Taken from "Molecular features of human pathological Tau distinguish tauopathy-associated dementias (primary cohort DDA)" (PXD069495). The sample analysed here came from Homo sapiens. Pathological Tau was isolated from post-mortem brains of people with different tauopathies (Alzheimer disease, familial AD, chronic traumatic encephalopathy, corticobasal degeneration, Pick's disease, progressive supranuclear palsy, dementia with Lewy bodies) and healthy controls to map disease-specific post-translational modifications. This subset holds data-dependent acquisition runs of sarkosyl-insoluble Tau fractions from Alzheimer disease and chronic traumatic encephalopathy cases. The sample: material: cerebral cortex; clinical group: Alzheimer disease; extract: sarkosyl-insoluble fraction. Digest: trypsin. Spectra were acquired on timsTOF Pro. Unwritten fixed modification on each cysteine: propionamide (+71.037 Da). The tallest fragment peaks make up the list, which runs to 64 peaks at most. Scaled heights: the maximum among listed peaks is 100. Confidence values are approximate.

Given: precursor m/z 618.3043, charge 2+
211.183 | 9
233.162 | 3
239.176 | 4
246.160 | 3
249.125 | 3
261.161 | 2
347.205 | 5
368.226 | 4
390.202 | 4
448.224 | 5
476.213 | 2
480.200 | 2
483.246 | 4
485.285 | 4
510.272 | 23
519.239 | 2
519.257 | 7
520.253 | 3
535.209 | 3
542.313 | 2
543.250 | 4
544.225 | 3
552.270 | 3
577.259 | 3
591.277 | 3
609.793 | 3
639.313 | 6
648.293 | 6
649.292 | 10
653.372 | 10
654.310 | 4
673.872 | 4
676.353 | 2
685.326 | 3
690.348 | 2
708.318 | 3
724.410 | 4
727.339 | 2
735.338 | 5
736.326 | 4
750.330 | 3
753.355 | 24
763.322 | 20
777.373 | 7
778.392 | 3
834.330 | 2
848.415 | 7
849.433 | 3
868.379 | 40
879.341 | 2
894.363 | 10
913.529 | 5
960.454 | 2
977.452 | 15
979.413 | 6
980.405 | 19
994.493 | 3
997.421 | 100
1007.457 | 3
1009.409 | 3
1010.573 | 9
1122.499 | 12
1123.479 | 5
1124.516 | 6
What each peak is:
  246.160 y2
  347.205 y3
  510.272 y4
  639.313 y5
  753.355 y6
  868.379 y7
  997.421 y8
  239.176 b2
  483.246 b4
  735.338 y6-H2O
  736.326 y6-NH3
  979.413 y8-H2O
  980.405 y8-NH3
  708.318 b6-H2O
  211.183 a2
  609.793 prec-NH3(2+)
Peptide: (+26)-VIEDNEYTAR (confidence 0.80); or none of these (confidence 0.20)
Precursor neutral mass: 1234.594 Da